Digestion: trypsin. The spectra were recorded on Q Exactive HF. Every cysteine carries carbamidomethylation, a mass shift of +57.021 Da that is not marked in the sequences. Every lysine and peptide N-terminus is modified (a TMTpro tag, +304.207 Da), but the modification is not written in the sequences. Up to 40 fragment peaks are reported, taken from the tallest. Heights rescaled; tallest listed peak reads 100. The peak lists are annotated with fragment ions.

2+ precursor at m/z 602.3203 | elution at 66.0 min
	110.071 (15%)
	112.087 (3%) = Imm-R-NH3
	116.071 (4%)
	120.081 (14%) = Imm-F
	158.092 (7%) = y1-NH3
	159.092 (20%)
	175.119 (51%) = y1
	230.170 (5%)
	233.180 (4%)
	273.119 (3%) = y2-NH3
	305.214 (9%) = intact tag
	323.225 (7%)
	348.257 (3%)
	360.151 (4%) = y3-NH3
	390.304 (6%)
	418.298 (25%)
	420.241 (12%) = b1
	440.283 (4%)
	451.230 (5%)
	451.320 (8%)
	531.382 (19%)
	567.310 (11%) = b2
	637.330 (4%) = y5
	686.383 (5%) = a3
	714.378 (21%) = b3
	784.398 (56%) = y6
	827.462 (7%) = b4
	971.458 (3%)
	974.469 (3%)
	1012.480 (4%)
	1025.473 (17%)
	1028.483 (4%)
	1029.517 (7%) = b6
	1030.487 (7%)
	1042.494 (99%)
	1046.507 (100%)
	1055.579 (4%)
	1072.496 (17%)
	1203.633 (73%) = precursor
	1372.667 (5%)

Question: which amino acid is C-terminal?
R = arginine.

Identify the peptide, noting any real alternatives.
DFFLSDR
Conf.: secure

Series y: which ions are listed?
y1, y5 and y6.

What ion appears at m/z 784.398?
The peak at m/z 784.398 is the ion y6, which here means the last 6 residues (FFLSDR), charge 1+.